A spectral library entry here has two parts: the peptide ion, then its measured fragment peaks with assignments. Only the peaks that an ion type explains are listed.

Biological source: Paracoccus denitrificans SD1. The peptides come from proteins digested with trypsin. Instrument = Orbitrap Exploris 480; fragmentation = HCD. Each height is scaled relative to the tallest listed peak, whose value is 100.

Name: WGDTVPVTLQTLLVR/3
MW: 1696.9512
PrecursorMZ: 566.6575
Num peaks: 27
159.0915 42 imm. W
169.1334 26 int. VP-CO
175.1187 36 y1
187.1445 28 int. TL-CO
197.1284 25 int. VP
201.1235 5 int. TV
215.1389 7 int. TL
242.1505 9 int. LQ
274.1862 9 y2
280.1648 22 int. TVP-H2O
298.1762 25 int. TVP
356.2309 18 y6-H2O++
359.1330 16 b3
387.2710 35 y3
442.1706 7 b4-H2O
500.3541 27 y4
541.2421 21 b5-H2O
559.2521 38 b5
561.3562 6 y10-H2O++
601.4020 79 y5
656.3058 8 b6
711.4531 17 y6-H2O
712.4379 18 y6-NH3
729.4622 100 y6
842.5457 30 y7
943.5907 43 y8
1139.7230 6 y10
Chance of being right: 99%

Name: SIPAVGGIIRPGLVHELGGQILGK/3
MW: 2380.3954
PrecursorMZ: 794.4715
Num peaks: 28
173.1284 42 a2
183.1127 6 b2-H2O
186.1238 3 y2-H2O
201.1227 14 b2
204.1342 10 y2
228.1344 3 int. AVG
243.1111 2 int. GGQ
268.1652 15 int. PAV
300.1556 2 int. ELG
317.2188 8 y3
325.1866 3 int. PAVG
369.2175 2 b4
430.3006 2 y4
495.2903 2 int. PAVGGI
526.3002 10 y10++
695.4135 2 b8
727.7662 100 y22+++
785.4858 10 y8
844.0131 7 y16++
914.5301 7 y9
929.0581 7 y18++
929.5541 10 y18++ 13C
957.5699 48 y19++
958.0682 66 y19++ 13C
1007.1036 26 y20++
1007.6052 38 y20++ 13C
1042.6206 21 y21++
1091.1479 41 y22++
Chance of being right: 99%

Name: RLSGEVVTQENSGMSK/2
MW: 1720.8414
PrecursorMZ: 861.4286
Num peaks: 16
129.1023 18 y1-H2O
147.1126 14 y1
234.1447 82 y2
365.1854 14 y3
422.2071 25 y4
509.2365 25 y5
642.3651 21 b6
741.4225 77 b7
842.4822 14 b8
852.4186 51 p-H2O++
852.9185 100 p-NH3++
970.5185 21 b9
981.4248 19 y9
1099.5721 21 b10
1357.6914 15 b13
1488.7284 49 b14
Chance of being right: 99%

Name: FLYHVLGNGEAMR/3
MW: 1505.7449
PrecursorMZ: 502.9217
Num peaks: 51
104.0533 1 imm. M
110.0716 21 imm. H
120.0810 100 imm. F
136.0756 5 imm. Y
158.0928 2 y1-NH3
159.0765 3 int. GE-CO
171.1128 2 int. LG
172.0713 2 int. GN
175.1193 18 y1
187.0715 4 int. GE
209.1397 8 int. HV-CO
233.1647 35 a2
237.1344 9 int. HV
261.1598 7 b2
273.1341 8 int. YH-CO
281.1443 2 b4++
289.1324 3 y2-NH3
301.1294 34 int. YH
306.1593 9 y2
330.6791 2 b5++
350.2189 2 int. HVL
360.1696 2 y3-NH3
377.1962 40 y3
400.1977 19 int. YHV
414.2133 12 int. LYH
488.2295 2 y4-H2O
506.2400 8 y4
513.2817 8 int. LYHV
533.2847 8 a4
533.7574 8 y10-NH3++
542.2711 11 y10++
545.2469 2 y5-H2O
561.2813 14 b4
563.2607 20 y5
614.7985 2 y11-H2O++
615.2862 3 y11-NH3++
623.8018 4 y11++
632.3533 5 a5
660.3547 12 b5
671.8323 2 y12-NH3++
677.3043 7 y6
716.3135 2 y7-H2O
717.2952 13 y7-NH3
734.3238 27 y7
773.4362 3 b6
829.3929 3 y8-H2O
847.4073 21 y8
928.4662 2 y9-H2O
929.4489 10 y9-NH3
946.4772 16 y9
1001.5175 2 b9
Chance of being right: 99%

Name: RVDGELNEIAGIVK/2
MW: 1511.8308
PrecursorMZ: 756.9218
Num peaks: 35
129.1023 36 y1-H2O
130.0863 23 y1-NH3
143.1180 8 int. GI-CO
147.1127 62 y1
171.1129 9 int. GI
185.1645 11 int. IV-CO
213.1599 9 int. IV
228.1709 7 y2-H2O
242.1496 13 int. IAG
244.0930 5 int. NE
246.1808 74 y2
359.2662 7 y3
371.2034 36 b3
416.2880 29 y4
457.2211 28 b8++
487.3224 22 y5
513.7647 26 b9++
549.2830 22 b10++
557.2684 9 b5
569.2822 6 b11-NH3++
577.7944 18 b11++
600.4091 8 y6
670.3512 10 b6
748.4088 33 p-NH3++
784.3908 10 b7
896.4116 7 b8-NH3
913.4352 52 b8
1026.5233 21 b9
1097.5579 22 b10
1142.6465 14 y11
1154.5796 100 b11
1239.6683 30 y12-H2O
1267.6642 56 b12
1338.7351 11 y13-H2O
1366.7332 34 b13
Chance of being right: 99%